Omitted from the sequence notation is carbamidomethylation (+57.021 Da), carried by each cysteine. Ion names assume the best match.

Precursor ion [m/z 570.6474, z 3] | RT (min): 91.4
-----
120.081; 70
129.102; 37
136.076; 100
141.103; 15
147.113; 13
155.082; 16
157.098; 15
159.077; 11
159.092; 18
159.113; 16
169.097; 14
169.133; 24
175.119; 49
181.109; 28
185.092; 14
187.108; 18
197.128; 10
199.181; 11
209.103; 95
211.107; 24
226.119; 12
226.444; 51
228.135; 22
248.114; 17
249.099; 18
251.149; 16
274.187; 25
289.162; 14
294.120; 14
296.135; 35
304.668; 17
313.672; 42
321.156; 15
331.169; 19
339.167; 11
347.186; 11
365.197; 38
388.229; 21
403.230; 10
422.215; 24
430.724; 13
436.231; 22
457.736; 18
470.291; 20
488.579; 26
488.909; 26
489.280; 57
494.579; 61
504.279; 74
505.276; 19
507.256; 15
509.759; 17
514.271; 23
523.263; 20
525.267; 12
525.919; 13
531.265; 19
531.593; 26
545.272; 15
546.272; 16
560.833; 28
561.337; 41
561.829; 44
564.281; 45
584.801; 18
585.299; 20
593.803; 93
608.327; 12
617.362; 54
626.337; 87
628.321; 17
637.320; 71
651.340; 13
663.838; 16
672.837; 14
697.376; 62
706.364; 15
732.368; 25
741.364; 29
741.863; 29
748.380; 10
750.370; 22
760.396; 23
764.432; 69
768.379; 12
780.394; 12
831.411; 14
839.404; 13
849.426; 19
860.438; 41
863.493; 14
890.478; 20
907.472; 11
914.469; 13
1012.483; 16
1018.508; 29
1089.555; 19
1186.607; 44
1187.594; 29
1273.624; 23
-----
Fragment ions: y1 (175.119); y2 (274.187); y3 (403.230); y4 (504.279); y5 (617.362); y6 (764.432); y7 (863.493); b2 (187.108); b6 (525.267); b2-H2O (169.097); b6-H2O (507.256); b9-H2O (732.368); a2 (159.113); imm F (120.081)
Match: VSPGPSPAGPVFLTEVR (prob. 0.99)
Mods: none; Formula: C78H124N20O23; Calculated mass: 1708.9148 Da; Precursor error: +3.2 ppm; Backbone bonds with an ion: 9 of 16; Species: Homo sapiens

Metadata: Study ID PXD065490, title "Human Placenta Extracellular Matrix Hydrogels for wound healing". Origin (species): Homo sapiens. Conditions of this sample: material: decellularized placental extracellular matrix. Proteins were digested with trypsin. Spectrometer: Orbitrap Exploris 480.